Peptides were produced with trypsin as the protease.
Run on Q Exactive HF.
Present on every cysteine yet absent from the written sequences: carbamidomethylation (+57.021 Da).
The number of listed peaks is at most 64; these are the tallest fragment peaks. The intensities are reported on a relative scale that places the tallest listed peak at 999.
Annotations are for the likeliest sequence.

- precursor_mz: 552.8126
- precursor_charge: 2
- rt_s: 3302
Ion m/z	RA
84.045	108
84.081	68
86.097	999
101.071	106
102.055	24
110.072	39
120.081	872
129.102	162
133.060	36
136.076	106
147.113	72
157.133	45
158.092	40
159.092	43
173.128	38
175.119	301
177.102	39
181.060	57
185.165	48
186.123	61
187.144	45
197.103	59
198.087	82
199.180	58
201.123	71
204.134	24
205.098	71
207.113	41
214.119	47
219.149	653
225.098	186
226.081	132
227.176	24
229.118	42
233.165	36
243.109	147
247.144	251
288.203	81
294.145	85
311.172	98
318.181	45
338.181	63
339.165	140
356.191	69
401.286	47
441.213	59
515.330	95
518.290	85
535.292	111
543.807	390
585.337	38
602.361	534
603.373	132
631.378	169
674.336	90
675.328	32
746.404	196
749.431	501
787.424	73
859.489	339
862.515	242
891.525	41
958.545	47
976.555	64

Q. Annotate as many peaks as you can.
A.
175.119	y1 +R
288.203	y2 +I
401.286	y3 +L
515.330	y4 +N
602.361	y5 +S
749.431	y6 +F
862.515	y7 +L
976.555	y8 +N
243.109	b2 +QN
356.191	b3 +L
158.092	y1-NH3
585.337	y5-NH3
958.545	y8-H2O
225.098	b2-H2O
226.081	b2-NH3
338.181	b3-H2O
339.165	b3-NH3
101.071	a1
543.807	p-H2O++
199.180	internal LI-CO
227.176	internal LI
84.045	imm(Q-NH3)
86.097	imm(L/I)
120.081	imm(F)

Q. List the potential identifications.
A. QNLFSNLIR (99%)